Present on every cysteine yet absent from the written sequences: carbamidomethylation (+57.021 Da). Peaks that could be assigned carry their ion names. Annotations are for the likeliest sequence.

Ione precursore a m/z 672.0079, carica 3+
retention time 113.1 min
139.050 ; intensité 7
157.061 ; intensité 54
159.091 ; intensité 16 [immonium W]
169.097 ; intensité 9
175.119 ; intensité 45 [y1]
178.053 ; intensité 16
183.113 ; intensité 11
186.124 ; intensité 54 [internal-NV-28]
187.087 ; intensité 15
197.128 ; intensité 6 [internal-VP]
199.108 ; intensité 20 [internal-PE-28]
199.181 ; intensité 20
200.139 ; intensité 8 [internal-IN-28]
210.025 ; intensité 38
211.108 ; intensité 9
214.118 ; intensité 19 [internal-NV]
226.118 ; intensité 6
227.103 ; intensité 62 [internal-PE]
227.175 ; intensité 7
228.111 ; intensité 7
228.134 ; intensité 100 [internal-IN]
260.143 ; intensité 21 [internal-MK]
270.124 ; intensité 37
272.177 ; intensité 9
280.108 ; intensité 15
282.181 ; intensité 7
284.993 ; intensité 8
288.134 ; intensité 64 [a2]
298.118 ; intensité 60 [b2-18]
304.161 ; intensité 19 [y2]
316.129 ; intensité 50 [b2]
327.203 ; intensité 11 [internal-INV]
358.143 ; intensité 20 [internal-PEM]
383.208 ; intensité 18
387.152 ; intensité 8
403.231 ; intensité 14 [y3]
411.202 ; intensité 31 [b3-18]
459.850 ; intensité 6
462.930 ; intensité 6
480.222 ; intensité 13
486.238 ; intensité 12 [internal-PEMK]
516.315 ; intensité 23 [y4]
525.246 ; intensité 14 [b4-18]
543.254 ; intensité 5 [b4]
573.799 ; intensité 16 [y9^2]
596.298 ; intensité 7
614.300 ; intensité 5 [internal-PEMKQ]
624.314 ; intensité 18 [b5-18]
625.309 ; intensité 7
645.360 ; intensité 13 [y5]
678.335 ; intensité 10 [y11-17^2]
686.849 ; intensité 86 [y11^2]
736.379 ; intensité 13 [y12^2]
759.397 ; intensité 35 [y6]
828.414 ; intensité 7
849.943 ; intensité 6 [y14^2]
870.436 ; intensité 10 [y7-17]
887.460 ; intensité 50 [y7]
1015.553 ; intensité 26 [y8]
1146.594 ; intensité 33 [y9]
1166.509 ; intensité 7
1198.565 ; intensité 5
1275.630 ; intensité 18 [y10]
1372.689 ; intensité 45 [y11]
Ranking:
1. EWINVPEMKQNELVER	0.99
Chemical formula: C88H140N24O28S
Theoretical neutral mass: 2012.9990 Da
Precursor mass error: +1.4 ppm
Intensity explained: 75%
Source protein: AMP-dependent synthetase/ligase domain-containing protein (LtaPh_3006500, A0A640KM09)
Location: 173-188
Species: Leishmania tarentolae

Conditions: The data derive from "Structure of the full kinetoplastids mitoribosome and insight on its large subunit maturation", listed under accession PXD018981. The study's record names Leishmania tarentolae and Trypanosoma cruzi cruzi. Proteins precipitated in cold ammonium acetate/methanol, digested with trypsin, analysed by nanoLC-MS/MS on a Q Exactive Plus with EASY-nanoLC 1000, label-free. The proteins had been digested by trypsin.